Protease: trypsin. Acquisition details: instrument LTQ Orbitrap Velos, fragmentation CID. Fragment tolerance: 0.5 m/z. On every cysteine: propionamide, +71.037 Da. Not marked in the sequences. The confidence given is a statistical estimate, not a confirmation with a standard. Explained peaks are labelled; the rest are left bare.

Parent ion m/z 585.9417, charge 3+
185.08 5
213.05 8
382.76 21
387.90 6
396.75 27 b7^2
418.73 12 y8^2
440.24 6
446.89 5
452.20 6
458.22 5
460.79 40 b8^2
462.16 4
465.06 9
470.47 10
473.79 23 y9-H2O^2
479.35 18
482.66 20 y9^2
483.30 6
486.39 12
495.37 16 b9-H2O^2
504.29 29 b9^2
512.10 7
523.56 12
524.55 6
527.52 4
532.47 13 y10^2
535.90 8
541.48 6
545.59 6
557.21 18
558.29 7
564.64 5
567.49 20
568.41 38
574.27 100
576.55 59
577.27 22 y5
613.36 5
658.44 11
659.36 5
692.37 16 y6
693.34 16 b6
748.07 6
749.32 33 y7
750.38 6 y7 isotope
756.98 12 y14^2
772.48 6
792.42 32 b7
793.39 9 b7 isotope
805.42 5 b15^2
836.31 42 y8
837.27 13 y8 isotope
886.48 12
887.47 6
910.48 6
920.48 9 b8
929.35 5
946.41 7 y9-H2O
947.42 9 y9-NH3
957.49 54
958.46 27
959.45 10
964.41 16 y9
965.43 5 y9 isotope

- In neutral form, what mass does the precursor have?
  1754.803 Da, the result of (m/z minus 1.00728) times 3.

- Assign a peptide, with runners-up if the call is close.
  DQIHQAVQSGDEETAK [0.99]

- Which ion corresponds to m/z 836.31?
  Peak m/z 836.31 -> y8: the last 8 residues (SGDEETAK), charge 1+.

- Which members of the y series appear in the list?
  y5, y6, y7, y8, y9, y10 and y14.